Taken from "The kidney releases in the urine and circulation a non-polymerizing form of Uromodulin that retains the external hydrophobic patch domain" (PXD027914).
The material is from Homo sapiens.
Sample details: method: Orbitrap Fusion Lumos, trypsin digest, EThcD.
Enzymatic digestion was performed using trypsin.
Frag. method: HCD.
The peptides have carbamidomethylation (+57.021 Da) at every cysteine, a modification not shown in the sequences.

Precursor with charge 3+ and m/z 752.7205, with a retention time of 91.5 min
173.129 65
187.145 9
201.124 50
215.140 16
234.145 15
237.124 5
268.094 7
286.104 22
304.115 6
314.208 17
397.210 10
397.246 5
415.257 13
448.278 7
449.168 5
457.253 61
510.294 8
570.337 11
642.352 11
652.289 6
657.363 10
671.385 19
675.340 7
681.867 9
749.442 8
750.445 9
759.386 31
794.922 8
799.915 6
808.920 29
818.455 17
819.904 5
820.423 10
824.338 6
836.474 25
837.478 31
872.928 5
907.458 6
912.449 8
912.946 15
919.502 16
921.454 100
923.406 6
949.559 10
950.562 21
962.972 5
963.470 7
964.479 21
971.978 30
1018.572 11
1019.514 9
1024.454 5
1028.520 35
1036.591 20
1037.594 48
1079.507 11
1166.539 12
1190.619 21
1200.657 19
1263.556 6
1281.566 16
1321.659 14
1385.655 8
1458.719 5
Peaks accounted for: 457.253: y4, 570.337: y5, 671.385: y6, 818.455: y7, 919.502: y8, 1018.572: y9, 1190.619: y11, 1321.659: y12, 1458.719: y13, 872.928: y16^2, 921.454: y17^2, 971.978: y18^2, 1028.520: y19^2, 201.124: b2, 314.208: b3, 415.257: b4, 912.449: y17-H2O^2, 912.946: y17-NH3^2, 962.972: y18-H2O^2, 963.470: y18-NH3^2, 1019.514: y19-H2O^2, 397.246: b4-H2O, 173.129: a2, 187.145: internal-LT-CO, 215.140: internal-LT, 652.289: internal-PATNHM
Sequences that fit:
1. TVLTPATNHMGN(deam)VTFTIPANR (0.98)
Chemical formula: C98H158N28O31S
Calculated monoisotopic mass: 2255.1369 Da
Mass error: +1.2 ppm
Intensity explained: 53%
Bonds covered: 13 of 20
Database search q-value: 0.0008
From protein: Complement C3 (C3, P01024)
Residues: 74-94
Protein's organism: Homo sapiens
Precursor neutral mass: 2255.140 Da
Order taken from the database: T1-V2, A6-N8, G11-N12, P18-R21